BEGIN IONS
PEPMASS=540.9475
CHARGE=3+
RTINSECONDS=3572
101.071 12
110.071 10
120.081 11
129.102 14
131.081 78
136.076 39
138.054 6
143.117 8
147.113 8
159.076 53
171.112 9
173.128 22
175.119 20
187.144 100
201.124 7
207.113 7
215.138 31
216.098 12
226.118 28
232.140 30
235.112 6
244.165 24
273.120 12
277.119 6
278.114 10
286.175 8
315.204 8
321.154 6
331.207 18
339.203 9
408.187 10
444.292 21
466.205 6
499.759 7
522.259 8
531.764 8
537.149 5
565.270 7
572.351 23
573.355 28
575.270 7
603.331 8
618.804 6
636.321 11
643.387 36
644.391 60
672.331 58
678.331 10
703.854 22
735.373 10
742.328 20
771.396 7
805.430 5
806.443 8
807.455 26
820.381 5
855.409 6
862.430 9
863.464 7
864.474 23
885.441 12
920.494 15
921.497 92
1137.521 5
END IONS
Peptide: TLAVVDHNVPTSPDR, probability 99%
Share of listed intensity explained: 25% | Observed mass: 1619.821 Da | Residues whose order the peaks leave open: T1-L2, D6-H7, P10-D14
Assignments: 175.119 -> y1; 672.331 -> y6; 771.396 -> y7; 885.441 -> y8; 1137.521 -> y10; 618.804 -> y11++; 703.854 -> y13++; 215.138 -> b2; 286.175 -> b3; 273.120 -> y2-NH3; 187.144 -> a2; 466.205 -> int(VDHN); 110.071 -> imm. H
Likely co-fragmented peptide: SAGGYAQLVGR (2+), giving 159.076 -> b2; 216.098 -> b3; 232.140 -> y2; 331.207 -> y3; 444.292 -> y4; 572.351 -> y5; 643.387 -> y6; 920.494 -> y9

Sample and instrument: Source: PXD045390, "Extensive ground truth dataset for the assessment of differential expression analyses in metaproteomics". The protease here was trypsin. Which instrument and fragmentation? Orbitrap Exploris 480 and HCD.